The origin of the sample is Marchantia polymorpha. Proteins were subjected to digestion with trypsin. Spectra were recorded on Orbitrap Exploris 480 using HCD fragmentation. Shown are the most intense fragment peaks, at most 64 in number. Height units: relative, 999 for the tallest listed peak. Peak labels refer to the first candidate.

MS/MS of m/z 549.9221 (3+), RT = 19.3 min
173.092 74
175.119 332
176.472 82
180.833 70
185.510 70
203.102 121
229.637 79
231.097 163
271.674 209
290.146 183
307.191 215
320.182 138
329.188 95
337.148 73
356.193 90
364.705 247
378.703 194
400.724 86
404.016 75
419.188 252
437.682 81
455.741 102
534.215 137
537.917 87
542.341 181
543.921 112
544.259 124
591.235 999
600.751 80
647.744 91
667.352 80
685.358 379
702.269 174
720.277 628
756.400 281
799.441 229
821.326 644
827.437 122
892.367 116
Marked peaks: 175.119 = y1; 290.146 = y2; 419.188 = y3; 534.215 = y4; 591.235 = y5; 720.277 = y6; 821.326 = y7; 892.367 = y8; 685.358 = b6; 756.400 = b7; 378.703 = b7^2+; 827.437 = b8; 702.269 = y6-H2O; 437.682 = y8-H2O^2+; 667.352 = b6-H2O; 455.741 = b9-H2O^2+; 799.441 = a8; 543.921 = parent-H2O^3+; 173.092 = int AT; 203.102 = int TE-CO; 231.097 = int TE; 544.259 = parent-H2O^3+ M+1
Possible identities:
1. RKEGVDAATEGDEDR (confidence 0.99)
Modified residues: none
Elemental formula: C64H106N22O29
Calculated mass: 1646.7496 Da
Intensity explained: 74%
Cleavages seen: 9 of 14
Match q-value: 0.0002
Protein: Uncharacterized protein (AXG93_4831s1400, A0A176W8N4)
Position in protein: 120-134
Neutral mass: 1646.744 Da
Order taken from the database: R1-D6